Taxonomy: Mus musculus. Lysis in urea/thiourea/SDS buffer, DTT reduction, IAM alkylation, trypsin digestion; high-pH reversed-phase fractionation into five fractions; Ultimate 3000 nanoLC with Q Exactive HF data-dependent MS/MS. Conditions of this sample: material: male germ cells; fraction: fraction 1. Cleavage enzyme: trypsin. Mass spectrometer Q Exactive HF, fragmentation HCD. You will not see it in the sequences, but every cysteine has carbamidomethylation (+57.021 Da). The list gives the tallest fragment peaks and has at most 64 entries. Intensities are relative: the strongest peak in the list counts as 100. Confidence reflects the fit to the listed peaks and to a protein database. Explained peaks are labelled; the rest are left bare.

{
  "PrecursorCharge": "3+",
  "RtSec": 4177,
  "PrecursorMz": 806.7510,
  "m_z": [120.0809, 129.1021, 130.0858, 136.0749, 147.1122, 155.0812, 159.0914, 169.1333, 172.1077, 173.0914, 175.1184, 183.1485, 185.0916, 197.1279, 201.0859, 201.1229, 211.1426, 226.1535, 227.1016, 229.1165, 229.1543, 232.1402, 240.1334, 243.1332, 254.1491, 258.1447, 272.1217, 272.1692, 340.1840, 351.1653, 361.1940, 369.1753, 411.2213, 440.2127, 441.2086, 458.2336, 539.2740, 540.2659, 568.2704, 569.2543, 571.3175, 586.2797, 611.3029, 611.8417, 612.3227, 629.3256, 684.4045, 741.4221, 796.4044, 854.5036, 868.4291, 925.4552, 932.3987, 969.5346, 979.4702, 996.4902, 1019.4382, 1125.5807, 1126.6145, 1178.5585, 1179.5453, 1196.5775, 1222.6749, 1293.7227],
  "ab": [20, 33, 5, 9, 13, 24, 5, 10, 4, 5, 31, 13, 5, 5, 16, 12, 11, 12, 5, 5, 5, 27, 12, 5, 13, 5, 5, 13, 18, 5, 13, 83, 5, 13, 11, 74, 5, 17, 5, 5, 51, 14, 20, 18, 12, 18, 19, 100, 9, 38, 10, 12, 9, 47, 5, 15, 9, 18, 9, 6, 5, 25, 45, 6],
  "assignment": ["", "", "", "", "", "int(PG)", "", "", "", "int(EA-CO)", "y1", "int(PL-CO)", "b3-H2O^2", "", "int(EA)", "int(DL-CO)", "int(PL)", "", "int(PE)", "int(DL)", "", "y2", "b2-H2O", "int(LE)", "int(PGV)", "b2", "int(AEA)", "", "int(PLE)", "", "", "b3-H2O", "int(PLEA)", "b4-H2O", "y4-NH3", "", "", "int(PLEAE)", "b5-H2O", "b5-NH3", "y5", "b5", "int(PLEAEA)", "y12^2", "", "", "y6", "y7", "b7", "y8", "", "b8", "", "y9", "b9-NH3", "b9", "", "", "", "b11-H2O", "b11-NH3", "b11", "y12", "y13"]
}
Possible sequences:
1. EKEAQPLEAEAPGVDLGILPEGR - 99%
PTMs: none
Calculated monoisotopic mass: 2417.2438 Da
Precursor error: -5.2 ppm
Cleavages seen: 14 of 22
Source protein: Protein Niban 1 (Niban1, Q3UW53)
Protein's organism: Mus musculus
Measured neutral mass: 2417.231 Da
Order taken from the database: E1-K2, E3-Q5, P6-L7, P12-V14, L19-E21